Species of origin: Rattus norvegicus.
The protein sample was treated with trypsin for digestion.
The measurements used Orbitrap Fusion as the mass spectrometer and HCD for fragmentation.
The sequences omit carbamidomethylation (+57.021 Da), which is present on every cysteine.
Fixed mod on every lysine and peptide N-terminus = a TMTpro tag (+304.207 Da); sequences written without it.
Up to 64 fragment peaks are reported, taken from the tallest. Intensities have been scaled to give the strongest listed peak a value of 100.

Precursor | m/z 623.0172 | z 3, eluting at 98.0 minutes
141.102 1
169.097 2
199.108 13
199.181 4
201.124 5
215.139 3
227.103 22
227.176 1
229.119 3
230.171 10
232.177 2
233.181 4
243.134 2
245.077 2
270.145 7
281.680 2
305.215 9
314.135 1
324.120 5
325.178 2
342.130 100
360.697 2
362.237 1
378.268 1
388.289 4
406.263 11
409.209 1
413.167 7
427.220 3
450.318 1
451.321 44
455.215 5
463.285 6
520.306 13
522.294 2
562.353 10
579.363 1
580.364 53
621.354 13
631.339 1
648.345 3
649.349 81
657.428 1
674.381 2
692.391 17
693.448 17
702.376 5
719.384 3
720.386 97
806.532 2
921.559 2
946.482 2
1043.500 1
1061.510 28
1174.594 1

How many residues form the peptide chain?
Its length is 12 residues.

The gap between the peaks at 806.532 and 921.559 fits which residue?
Peak-to-peak difference 115.027; matches aspartate (D), residue mass 115.027.

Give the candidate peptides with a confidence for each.
TGGEAPEDLLEK 99%

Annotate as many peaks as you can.
mz,ion
342.130,PED internal
720.386,b5
649.349,b4
580.364,y2
451.321,y1
1061.510,b8
227.103,PE internal
692.391,a5
693.448,y3
199.108,PE-CO internal
621.354,a4
520.306,b3
406.263,b1
562.353,y2-H2O
305.215,intact tag
413.167,APED internal
463.285,b2
455.215,PEDL internal
201.124,DL-CO internal
702.376,b5-H2O
324.120,PED-H2O internal
199.181,LL-CO internal
215.139,LE-CO internal
229.119,DL internal
946.482,b7
806.532,y4
243.134,LE internal
921.559,y5
169.097,AP internal
245.077,ED internal
281.680,y2-H2O++
141.102,AP-CO internal
1043.500,b8-H2O
227.176,LL internal
378.268,a1
631.339,b4-H2O
1174.594,b9

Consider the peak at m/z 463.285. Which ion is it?
The ion b2 gives the peak at m/z 463.285; it corresponds to the first 2 residues (TG), charge 1+.

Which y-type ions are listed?
y1, y2, y3, y4 and y5.

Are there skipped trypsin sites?
Zero.